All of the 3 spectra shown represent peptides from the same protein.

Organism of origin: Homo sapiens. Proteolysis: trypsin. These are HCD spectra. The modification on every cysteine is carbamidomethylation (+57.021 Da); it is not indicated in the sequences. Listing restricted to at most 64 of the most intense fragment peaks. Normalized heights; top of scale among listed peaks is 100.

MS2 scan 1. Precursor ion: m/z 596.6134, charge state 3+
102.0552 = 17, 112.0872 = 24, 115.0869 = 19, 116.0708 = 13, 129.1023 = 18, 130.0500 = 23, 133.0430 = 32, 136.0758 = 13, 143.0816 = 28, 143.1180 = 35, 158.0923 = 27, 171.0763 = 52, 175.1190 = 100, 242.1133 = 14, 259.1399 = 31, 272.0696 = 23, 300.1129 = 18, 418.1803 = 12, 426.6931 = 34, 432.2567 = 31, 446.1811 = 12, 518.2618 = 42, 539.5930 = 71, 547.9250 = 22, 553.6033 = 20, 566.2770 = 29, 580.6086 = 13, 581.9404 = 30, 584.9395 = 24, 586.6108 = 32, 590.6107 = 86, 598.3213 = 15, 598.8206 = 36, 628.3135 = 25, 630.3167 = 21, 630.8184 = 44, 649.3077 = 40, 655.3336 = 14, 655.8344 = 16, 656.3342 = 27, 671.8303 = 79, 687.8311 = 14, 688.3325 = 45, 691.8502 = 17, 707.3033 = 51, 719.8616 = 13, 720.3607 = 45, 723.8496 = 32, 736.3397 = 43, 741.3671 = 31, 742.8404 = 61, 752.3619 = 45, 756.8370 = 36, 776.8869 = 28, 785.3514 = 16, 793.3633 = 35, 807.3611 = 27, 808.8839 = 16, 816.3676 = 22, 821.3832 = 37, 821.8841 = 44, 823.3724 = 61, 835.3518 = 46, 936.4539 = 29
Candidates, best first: {"[Acetyl]-SCRSYRISSGCGVTR": 0.99}
What each peak is: 102.0552 is a1+, 112.0872 is immonium R-NH3, 130.0500 is b1+, 133.0430 is immonium C(cam), 136.0758 is immonium Y, 158.0923 is y1-NH3+, 175.1190 is y1+, 259.1399 is y2-NH3+, 272.0696 is b2-H2O+, 426.6931 is b6++, 432.2567 is y4+, 446.1811 is b3+, 553.6033 is y14+++, 590.6107 is parent-H2O+++, 628.3135 is y11++, 649.3077 is y6+, 671.8303 is y12++, 707.3033 is b12++, 736.3397 is y7+, 741.3671 is y13-NH3++, 756.8370 is b13++, 807.3611 is b14++, 821.3832 is y14-NH3++, 821.8841 is y14-NH3++ isotope, 823.3724 is y8+, 835.3518 is b6-NH3+, 936.4539 is y9+

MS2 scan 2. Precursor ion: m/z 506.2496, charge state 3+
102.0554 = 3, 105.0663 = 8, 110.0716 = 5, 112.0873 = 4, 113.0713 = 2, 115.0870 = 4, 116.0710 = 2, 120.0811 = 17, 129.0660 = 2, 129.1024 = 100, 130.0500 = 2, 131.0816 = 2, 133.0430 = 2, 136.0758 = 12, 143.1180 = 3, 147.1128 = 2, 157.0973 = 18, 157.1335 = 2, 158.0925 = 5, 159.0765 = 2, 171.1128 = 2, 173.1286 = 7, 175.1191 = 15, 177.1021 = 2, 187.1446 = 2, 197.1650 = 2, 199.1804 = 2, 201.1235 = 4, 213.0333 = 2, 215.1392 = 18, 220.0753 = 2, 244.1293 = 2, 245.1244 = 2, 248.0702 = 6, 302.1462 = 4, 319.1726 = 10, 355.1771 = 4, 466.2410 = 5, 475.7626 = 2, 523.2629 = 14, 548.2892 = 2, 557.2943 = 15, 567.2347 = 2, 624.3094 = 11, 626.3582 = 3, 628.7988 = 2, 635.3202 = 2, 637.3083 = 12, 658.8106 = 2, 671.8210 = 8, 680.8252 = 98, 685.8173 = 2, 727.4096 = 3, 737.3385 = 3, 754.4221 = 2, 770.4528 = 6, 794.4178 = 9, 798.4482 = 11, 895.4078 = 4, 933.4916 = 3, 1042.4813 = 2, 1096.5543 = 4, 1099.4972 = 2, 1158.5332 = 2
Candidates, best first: {"GVSCYRGLTGFGSR": 0.99}
What each peak is: 112.0873 is immonium R-NH3, 120.0811 is immonium F, 129.1024 is a2+, 131.0816 is int TG-CO, 133.0430 is immonium C(cam), 136.0758 is immonium Y, 143.1180 is int GL-CO, 157.0973 is b2+, 158.0925 is y1-NH3+, 159.0765 is int TG, 171.1128 is int GL, 175.1191 is y1+, 187.1446 is int LT-CO, 215.1392 is int LT, 220.0753 is int SC-CO, 244.1293 is b3+, 245.1244 is y2-NH3+, 248.0702 is int SC, 302.1462 is y3-NH3+, 319.1726 is y3+, 466.2410 is y4+, 475.7626 is y9++, 523.2629 is y5+, 548.2892 is y10-H2O++, 557.2943 is y10++, 567.2347 is int SCYR, 624.3094 is y6+, 628.7988 is y11-NH3++, 637.3083 is y11++, 671.8210 is b13++, 680.8252 is y12++, 794.4178 is y8+, 933.4916 is y9-NH3+, 1096.5543 is y10-NH3+

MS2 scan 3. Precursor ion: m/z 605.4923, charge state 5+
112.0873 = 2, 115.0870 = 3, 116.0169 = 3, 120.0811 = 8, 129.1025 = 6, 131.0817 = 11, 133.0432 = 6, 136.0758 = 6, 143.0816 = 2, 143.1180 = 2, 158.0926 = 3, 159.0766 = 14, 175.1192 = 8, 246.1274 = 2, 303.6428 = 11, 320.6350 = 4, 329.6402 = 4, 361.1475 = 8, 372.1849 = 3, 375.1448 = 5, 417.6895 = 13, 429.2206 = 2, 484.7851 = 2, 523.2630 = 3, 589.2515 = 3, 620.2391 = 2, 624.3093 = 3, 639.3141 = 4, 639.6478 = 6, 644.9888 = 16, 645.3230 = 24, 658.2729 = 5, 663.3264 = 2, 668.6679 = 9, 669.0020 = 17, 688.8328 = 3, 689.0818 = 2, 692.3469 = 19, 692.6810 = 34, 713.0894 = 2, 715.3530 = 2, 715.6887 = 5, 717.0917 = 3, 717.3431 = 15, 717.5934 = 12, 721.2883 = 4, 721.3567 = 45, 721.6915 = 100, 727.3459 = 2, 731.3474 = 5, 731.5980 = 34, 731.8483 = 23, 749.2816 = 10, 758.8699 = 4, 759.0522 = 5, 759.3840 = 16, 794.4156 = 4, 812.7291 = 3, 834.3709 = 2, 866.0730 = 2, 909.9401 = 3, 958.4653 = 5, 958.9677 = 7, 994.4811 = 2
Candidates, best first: {"TGNRCCISAAPYRGVSCYRGLTGFGSR": 0.99}
What each peak is: 112.0873 is immonium R-NH3, 120.0811 is immonium F, 131.0817 is a2+, 133.0432 is immonium C(cam), 136.0758 is immonium Y, 158.0926 is y1-NH3+, 159.0766 is b2+, 175.1192 is y1+, 375.1448 is b6++, 429.2206 is b4+, 523.2630 is y5+, 589.2515 is b5+, 624.3093 is y6+, 644.9888 is y17+++, 645.3230 is y17+++ isotope, 668.6679 is y18+++, 669.0020 is y18+++ isotope, 692.3469 is y19+++, 692.6810 is y19+++ isotope, 721.2883 is a6+, 721.3567 is y20+++, 721.6915 is y20+++ isotope, 749.2816 is b6+, 758.8699 is y14++, 759.0522 is y21+++, 794.4156 is y8+, 909.9401 is y16-NH3++, 958.4653 is y17-NH3++, 958.9677 is y17-NH3++ isotope

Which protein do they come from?
Keratin, type II cuticular Hb5 (KRT85, P78386).

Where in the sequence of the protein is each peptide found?
SCRSYRISSGCGVTR (2-16), TGNRCCISAAPYRGVSCYRGLTGFGSR (28-54), GVSCYRGLTGFGSR (41-54).

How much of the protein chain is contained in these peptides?
8% of the sequence (42 out of 507 residues).